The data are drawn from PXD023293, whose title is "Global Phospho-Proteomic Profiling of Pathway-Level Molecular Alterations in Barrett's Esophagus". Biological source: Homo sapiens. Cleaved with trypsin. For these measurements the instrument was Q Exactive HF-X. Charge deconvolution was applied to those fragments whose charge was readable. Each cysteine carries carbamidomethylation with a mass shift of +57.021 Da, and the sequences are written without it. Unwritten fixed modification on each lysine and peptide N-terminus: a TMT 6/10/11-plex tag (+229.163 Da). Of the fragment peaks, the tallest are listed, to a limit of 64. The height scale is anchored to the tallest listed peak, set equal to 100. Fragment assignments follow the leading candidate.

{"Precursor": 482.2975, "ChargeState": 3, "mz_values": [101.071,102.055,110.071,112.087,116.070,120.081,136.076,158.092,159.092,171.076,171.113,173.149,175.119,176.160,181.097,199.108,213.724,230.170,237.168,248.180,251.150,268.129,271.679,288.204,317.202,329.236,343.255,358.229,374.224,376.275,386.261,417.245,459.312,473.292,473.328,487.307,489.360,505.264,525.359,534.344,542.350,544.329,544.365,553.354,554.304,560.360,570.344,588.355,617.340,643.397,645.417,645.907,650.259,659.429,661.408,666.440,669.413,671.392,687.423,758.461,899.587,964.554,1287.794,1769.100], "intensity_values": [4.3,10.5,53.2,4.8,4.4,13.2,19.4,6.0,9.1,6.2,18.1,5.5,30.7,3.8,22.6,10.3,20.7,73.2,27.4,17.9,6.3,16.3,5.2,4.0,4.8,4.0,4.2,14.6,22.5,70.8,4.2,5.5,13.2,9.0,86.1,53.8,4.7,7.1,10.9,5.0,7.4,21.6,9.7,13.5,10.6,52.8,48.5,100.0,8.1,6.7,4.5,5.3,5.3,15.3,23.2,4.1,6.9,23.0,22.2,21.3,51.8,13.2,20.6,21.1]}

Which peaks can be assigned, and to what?
y1 +K 376.275, y2 +P 473.328, y2++ 237.168, y3 +S 560.360, y4 +T 661.408, y5 +P 758.461, b1 +S 317.202, b2 +G 374.224, b3 +L 487.307, b4 +T 588.355, b5 +V 687.423, y3-H2O 542.350, y3-H2O++ 271.679, y4-H2O 643.397, b4-H2O 570.344, b5-H2O 669.413, a3 459.312, a5 659.429, GL internal 171.113, PT-H2O internal 181.097, PT internal 199.108, intact tag 230.170

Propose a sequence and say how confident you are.
SGLTVPTSPK (near certain)

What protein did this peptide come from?
Programmed cell death protein 4 (PDCD4, Q53EL6), residues 87 to 96.

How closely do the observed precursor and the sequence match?
Compared with the calculated m/z (482.2974), the error amounts to +0.3 ppm.